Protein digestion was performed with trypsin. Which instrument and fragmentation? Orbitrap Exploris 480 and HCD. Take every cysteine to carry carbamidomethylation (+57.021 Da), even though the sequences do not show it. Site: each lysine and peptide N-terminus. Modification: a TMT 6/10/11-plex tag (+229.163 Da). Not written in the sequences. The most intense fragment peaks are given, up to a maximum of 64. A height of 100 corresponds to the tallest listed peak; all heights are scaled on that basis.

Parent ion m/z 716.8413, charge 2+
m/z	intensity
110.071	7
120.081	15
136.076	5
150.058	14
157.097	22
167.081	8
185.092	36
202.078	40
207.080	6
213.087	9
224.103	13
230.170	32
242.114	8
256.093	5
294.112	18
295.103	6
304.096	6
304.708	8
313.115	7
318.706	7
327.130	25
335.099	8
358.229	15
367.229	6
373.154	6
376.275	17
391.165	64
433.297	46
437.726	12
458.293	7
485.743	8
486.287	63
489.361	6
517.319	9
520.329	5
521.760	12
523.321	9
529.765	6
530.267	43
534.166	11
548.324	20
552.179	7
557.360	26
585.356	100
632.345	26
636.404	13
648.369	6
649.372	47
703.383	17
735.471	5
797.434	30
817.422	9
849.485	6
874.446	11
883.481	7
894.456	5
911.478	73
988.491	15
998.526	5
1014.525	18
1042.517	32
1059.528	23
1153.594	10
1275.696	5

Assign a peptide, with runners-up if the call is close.
1. QQVPDNMPSGM | 99%

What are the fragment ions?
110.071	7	none
120.081	15	none
136.076	5	none
150.058	14	y(1)
157.097	22	none
167.081	8	none
185.092	36	none
202.078	40	none
207.080	6	y(2)
213.087	9	none
224.103	13	internal PSG-H2O
230.170	32	intact tag
242.114	8	internal PSG
256.093	5	none
294.112	18	y(3)
295.103	6	none
304.096	6	none
304.708	8	none
313.115	7	none
318.706	7	none
327.130	25	internal PDN
335.099	8	none
358.229	15	b(1)
367.229	6	none
373.154	6	y(4)-H2O
376.275	17	none
391.165	64	y(4)
433.297	46	none
437.726	12	none
458.293	7	a(2)
485.743	8	none
486.287	63	b(2)
489.361	6	none
517.319	9	none
520.329	5	none
521.760	12	none
523.321	9	none
529.765	6	none
530.267	43	none
534.166	11	none
548.324	20	none
552.179	7	none
557.360	26	a(3)
585.356	100	b(3)
632.345	26	none
636.404	13	none
648.369	6	none
649.372	47	none
703.383	17	none
735.471	5	none
797.434	30	b(5)
817.422	9	none
849.485	6	none
874.446	11	none
883.481	7	a(6)
894.456	5	b(6)-NH3
911.478	73	b(6)
988.491	15	none
998.526	5	none
1014.525	18	a(7)
1042.517	32	b(7)
1059.528	23	none
1153.594	10	none
1275.696	5	none

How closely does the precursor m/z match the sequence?
The deviation from the calculated m/z of 716.8417 is -0.6 ppm.